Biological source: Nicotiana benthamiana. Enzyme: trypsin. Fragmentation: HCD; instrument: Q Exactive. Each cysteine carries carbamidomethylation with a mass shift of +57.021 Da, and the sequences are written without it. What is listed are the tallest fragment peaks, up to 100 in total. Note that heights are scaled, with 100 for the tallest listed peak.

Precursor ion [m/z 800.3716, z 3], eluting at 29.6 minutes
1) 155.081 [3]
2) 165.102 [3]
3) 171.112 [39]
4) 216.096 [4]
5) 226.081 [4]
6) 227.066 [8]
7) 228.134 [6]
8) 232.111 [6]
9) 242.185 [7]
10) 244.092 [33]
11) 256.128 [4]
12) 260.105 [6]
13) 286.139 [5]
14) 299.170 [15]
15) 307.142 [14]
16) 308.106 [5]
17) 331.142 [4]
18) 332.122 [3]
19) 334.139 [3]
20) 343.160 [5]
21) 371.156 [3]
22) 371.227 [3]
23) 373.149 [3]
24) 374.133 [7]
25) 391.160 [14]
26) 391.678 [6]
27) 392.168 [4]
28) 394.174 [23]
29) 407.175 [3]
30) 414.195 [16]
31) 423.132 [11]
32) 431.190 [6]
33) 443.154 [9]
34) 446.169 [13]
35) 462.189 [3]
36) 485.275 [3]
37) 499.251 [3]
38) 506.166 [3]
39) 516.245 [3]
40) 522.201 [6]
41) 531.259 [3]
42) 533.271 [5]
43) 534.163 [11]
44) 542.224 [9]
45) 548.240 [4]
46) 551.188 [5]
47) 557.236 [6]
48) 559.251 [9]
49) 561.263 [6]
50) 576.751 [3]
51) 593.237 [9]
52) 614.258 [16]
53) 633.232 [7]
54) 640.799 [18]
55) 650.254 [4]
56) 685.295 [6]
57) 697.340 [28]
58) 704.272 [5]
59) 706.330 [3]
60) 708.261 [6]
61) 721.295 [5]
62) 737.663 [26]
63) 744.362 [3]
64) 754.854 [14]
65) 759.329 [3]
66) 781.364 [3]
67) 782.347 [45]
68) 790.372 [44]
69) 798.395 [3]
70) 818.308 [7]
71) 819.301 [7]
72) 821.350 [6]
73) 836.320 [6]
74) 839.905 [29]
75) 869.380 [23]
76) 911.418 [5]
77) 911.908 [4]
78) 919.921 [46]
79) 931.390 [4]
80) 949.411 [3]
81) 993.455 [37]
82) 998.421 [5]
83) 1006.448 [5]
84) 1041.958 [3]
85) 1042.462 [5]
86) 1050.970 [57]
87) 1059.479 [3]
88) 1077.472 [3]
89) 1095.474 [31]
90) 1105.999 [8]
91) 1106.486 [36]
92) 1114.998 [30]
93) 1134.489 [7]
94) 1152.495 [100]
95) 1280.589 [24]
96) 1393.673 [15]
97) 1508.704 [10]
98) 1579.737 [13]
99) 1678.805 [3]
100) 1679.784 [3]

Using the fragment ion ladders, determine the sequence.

Precursor (3+) at m/z 800.3716: neutral mass 2398.093 Da.

y ladder as read from the C-terminus, with water plus a proton (19.018) as the base:
y2 307.142: +288.124 = a mass that would fit C(+57.02) + K
y3 394.174: +87.032 = S
y4 557.236: +163.062 = Y
y5 614.258: +57.022 = G
y6 685.295: +71.037 = A
y7 782.347: +97.052 = P
y8 869.380: +87.033 = S
y9 998.421: +129.041 = E
y10 1095.474: +97.053 = P
y11 1152.495: +57.021 = G
y12 1280.589: +128.094 = K
y13 1393.673: +113.084 = L/I
y14 1508.704: +115.031 = D
y15 1579.737: +71.033 = A
y16 1678.805: +99.068 = V
Delta (MH+ - last y): 720.30 = an open gap

Starting from a proton (1.007), the b series reads from the N-terminus:
b2 171.112: +170.105 = a mass that would fit A + V, or G + L/I
b3 299.170: +128.058 = Q
b4 414.195: +115.025 = D
b5 561.263: +147.068 = F
b6 721.295: +160.032 = C(+57.02)

Sequence with mass gaps: {170.105}QDFCVADLKGPESPAGYS{288.124}. Read L as L or I.

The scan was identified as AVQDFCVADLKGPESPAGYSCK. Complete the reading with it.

AV accounts for the 170.105 gap (calc. 170.106).
C[Carbamidomethyl]K accounts for the 288.124 gap (calc. 288.126).
Peptide mass: 2398.093 Da (calculated).

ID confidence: 0.99
Annotation: 1152.495 y11 | 1050.970 y19 2+ | 919.921 y17 2+ | 782.347 y7 | 790.372 y15 2+ | 171.112 b2 | 993.455 y18 2+ | 1106.486 y20-NH3 2+ | 244.092 internal-QD | 1095.474 y10 | 1114.998 y20 2+ | 839.905 y16 2+ | 697.340 y13 2+ | 1280.589 y12 | 869.380 y8 | 394.174 y3 | 640.799 y12 2+ | 414.195 b4 | 614.258 y5 | 1393.673 y13 | 299.170 b3 | 391.160 internal-QDF | 307.142 y2 | 754.854 y14 2+ | 446.169 internal-CVAD | 1579.737 y15 | 423.132 internal-DFC | 1508.704 y14 | 1105.999 y20-H2O 2+ | 242.185 internal-LK | 1134.489 y11-H2O | 391.678 y7 2+ | 232.111 internal-CV-CO | 260.105 internal-CV | 557.236 y4 | 228.134 internal-VQ | 561.263 b5 | 685.295 y6 | 522.201 internal-DFCV | 343.160 internal-VQD | 721.295 b6 | 704.272 b6-NH3 | 998.421 y9 | 551.188 internal-QDFC | 286.139 internal-VAD | 308.106 internal-FC | 1042.462 y19-NH3 2+ | 533.271 a5 | 548.240 y10 2+ | 331.142 internal-CVA | 256.128 internal-SPA | 216.096 internal-QD-CO | 371.156 internal-GPES | 1678.805 y16 | 407.175 internal-FCV | 781.364 y15-H2O 2+ | 1041.958 y19-H2O 2+ | 155.081 internal-GP | 576.751 y11 2+ | 1077.472 y10-H2O